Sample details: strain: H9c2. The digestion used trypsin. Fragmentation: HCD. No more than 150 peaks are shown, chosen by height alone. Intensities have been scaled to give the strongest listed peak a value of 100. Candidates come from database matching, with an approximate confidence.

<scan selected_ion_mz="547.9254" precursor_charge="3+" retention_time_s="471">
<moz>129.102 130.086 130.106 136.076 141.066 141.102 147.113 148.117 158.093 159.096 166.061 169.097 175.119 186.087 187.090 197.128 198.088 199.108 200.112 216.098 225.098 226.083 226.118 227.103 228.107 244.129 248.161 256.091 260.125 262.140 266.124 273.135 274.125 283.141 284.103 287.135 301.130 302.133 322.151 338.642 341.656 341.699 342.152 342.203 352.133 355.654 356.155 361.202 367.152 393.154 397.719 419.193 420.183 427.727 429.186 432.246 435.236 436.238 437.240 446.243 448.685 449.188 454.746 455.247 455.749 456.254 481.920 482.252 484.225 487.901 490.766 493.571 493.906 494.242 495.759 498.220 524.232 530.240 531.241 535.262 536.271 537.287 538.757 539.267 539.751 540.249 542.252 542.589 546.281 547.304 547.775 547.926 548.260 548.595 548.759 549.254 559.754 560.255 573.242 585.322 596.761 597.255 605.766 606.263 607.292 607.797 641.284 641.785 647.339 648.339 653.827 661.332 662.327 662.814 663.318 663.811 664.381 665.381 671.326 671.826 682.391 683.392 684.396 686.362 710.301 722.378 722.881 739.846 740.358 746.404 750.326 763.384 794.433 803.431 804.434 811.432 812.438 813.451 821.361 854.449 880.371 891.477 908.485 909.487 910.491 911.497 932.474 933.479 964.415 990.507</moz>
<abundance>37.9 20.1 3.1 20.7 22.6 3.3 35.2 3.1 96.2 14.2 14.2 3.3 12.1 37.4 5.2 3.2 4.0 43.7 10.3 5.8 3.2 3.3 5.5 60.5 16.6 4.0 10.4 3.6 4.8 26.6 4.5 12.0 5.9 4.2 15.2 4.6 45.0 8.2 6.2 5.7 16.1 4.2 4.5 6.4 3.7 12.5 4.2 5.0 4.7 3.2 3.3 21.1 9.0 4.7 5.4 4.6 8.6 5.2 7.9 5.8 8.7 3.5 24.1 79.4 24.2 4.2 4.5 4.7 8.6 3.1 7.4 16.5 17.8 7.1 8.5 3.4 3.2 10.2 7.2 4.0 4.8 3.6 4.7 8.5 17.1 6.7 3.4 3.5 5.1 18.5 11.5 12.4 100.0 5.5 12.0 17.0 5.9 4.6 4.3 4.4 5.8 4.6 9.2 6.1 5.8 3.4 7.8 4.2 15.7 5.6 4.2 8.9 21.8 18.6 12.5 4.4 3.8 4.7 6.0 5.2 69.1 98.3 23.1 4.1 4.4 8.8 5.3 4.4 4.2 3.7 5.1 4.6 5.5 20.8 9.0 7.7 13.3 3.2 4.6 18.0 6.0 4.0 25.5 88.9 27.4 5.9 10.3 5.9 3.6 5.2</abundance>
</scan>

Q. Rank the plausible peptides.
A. YHQSGHEGVTNAVDK [99%]

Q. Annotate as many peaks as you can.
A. y1-H2O at 129.102, y1-NH3 at 130.086, y1-H2O isotope at 130.106, imm Y at 136.076, y1 at 147.113, y1 isotope at 148.117, y2-H2O at 244.129, y2 at 262.140, a2 at 273.135, TNA internal at 287.135, b2 at 301.130, b2 isotope at 302.133, b6++ at 355.654, b6++ isotope at 356.155, y3 at 361.202, b7++ at 420.183, b3 at 429.186, y4 at 432.246, b8++ at 448.685, b8++ isotope at 449.188, y14+++ at 493.571, y14+++ isotope at 493.906, y14+++ 2nd isotope at 494.242, b9++ at 498.220, y10++ at 535.262, p-NH3+++ at 542.252, p-NH3+++ isotope at 542.589, y5 at 546.281, p+++ at 547.926, b5 at 573.242, b11-H2O++ at 596.761, b11-NH3++ at 597.255, b11++ at 605.766, b11++ isotope at 606.263, y12++ at 607.292, y12++ isotope at 607.797, b12++ at 641.284, b12++ isotope at 641.785, y6 at 647.339, y6 isotope at 648.339, y13-H2O++ at 662.327, y13-NH3++ at 662.814, y13-NH3++ isotope at 663.318, y13++ at 671.326, y13++ isotope at 671.826, b6 at 710.301, y14++ at 739.846, y7 at 746.404, y8 at 803.431, y8 isotope at 804.434, y9 at 932.474, y9 isotope at 933.479